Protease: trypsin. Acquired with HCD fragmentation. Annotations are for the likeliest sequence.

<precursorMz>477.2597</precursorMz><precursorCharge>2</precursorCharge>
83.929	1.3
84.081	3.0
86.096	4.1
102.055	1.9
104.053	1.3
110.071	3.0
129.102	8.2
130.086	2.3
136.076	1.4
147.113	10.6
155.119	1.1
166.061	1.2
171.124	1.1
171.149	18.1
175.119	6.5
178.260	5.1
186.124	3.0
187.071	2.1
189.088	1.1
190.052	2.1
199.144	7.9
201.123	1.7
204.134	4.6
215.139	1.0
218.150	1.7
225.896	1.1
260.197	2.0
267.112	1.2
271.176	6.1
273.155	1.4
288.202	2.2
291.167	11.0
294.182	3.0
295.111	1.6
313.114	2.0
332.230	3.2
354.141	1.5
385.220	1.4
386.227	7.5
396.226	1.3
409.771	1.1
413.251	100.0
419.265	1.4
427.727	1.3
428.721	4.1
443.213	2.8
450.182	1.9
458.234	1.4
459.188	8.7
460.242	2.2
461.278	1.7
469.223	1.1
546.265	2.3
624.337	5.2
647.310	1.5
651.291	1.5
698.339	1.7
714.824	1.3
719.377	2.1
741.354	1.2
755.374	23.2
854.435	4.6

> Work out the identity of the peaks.
m/z 147.11: y1 +K
m/z 332.23: y3 +GK
m/z 461.28: y4 +E
m/z 624.34: y5 +Y
m/z 755.37: y6 +M
m/z 854.44: y7 +V
m/z 427.73: y7²⁺
m/z 199.14: b2 +VV
m/z 129.10: y1-H2O
m/z 130.09: y1-NH3
m/z 171.15: a2
m/z 84.08: Imm-K-NH3
m/z 102.06: Imm-E
m/z 104.05: Imm-M
m/z 136.08: Imm-Y

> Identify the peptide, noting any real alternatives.
VVMYEGKK - very high, 98%

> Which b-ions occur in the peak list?
b2.